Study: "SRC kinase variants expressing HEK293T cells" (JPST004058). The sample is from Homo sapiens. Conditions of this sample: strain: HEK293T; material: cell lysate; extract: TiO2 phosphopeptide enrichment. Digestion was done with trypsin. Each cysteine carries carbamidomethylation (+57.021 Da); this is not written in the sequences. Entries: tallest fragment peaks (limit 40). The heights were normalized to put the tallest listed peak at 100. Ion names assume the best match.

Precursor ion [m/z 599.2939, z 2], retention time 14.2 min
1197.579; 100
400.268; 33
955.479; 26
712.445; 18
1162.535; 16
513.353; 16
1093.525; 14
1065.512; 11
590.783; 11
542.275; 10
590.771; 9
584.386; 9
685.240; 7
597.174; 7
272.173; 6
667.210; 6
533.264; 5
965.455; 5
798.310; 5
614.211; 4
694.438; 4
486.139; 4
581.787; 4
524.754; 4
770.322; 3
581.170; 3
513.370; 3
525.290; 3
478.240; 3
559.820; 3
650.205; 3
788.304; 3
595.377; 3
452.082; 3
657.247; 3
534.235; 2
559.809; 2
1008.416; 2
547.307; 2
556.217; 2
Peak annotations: 272.173 = y2+, 400.268 = y3+, 513.353 = y4+, 584.386 = y5+, 712.445 = y6+, 955.479 = y7+, 478.240 = y7++, 542.275 = y8++, 486.139 = b3+, 685.240 = b5+, 798.310 = b6+, 597.174 = b4-NH3+, 770.322 = a6+, 590.783 = prec-NH3++, 1197.579 = prec+, 556.217 = internal Y(ph)QAL
Call: NQY(ph)QALKPR
Estimated confidence: 0.99
PTMs: phosphorylation on Y3 | Chemical formula: C49H81N16O17P | Theoretical neutral mass: 1196.5703 Da | Intensity explained: 69% | Source protein: Claspin (CLSPN, Q9HAW4) | Location: 885-893 | Organism: Homo sapiens | Observed mass: 1196.573 Da | Order not shown by the fragments: P8-R9